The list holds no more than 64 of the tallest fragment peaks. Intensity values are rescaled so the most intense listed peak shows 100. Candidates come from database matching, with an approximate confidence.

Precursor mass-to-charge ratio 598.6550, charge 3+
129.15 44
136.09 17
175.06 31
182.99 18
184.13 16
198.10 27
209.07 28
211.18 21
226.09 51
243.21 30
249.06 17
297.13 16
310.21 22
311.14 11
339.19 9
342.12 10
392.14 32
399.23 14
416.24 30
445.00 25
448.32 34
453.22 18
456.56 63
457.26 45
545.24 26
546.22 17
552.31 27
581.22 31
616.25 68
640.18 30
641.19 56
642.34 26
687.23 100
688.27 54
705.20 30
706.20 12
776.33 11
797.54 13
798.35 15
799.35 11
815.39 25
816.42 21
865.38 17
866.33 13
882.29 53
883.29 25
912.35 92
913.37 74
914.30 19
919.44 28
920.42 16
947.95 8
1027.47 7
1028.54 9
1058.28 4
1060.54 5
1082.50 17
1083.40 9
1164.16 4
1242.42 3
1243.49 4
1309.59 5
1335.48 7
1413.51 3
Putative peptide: NKPIVNTDPQAAELQR - almost certain
PTMs: none
Calculated monoisotopic mass: 1792.9432 Da
Precursor mass error: +0.0 ppm
Bond coverage: 11 of 15
Explained peaks:
175.06,y1
226.09,b2-17
243.21,b2
399.23,y3-17 or y7-18(2+)
416.24,y3
453.22,b4
456.56,y8(2+)
545.24,y4
552.31,b5
581.22,b11-18(2+) or b11-17(2+)
616.25,y5
687.23,y6
688.27,y6+i
776.33,y14(2+)
798.35,y7-17
815.39,y7
865.38,b8-17
882.29,b8
883.29,b8+i
912.35,y8
1027.47,y9
1242.42,y11

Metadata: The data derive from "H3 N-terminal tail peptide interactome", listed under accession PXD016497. This one is from Xenopus laevis. Recorded for this sample: material: egg extract; extract: biotinylated H3.3 N-terminal tail peptide pull-down, streptavidin beads. Protein cleavage by trypsin. Which instrument and fragmentation? Orbitrap Fusion and HCD. Fragment m/z values are accurate only to about 0.5.